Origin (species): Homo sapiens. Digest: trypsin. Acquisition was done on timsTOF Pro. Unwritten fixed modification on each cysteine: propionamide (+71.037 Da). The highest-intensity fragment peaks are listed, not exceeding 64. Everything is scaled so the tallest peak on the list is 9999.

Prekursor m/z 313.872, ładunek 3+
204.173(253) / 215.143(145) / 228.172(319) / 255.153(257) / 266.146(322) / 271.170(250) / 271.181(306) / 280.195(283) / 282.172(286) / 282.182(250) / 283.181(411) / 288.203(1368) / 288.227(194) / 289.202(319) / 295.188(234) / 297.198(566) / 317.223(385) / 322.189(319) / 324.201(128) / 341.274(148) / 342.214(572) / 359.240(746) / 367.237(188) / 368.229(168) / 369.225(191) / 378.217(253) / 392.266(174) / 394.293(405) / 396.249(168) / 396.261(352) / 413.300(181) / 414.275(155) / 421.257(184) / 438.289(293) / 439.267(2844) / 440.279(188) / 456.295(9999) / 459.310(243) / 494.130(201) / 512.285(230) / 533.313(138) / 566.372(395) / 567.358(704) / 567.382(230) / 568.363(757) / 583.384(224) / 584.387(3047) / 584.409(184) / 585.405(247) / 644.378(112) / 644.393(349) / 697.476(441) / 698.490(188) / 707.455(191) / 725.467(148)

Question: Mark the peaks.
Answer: y2 +IR (288.203), y3 +A (359.240), y4 +P (456.295), y5 +K (584.387), y6 +I (697.476), y2-NH3 (271.181), y3-NH3 (342.214), y4-NH3 (439.267), y5-NH3 (567.358), b5-H2O 2+ (282.182), a2 (215.143)

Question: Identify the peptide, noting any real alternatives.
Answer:
#1 LEIKPAIR [confident, 99%]

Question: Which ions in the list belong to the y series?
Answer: y2, y3, y4, y5 and y6.

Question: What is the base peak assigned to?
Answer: You are looking at y4 at m/z 456.295, which corresponds to the last 4 residues (PAIR), charge 1+.

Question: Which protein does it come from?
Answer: Dual specificity mitogen-activated protein kinase kinase 1 (MAP2K1, Q02750), residues 101 to 108 (other genes whose proteins hold it: 1).

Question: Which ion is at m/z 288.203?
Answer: The ion y2 gives the peak at m/z 288.203; it corresponds to the last 2 residues (IR), charge 1+.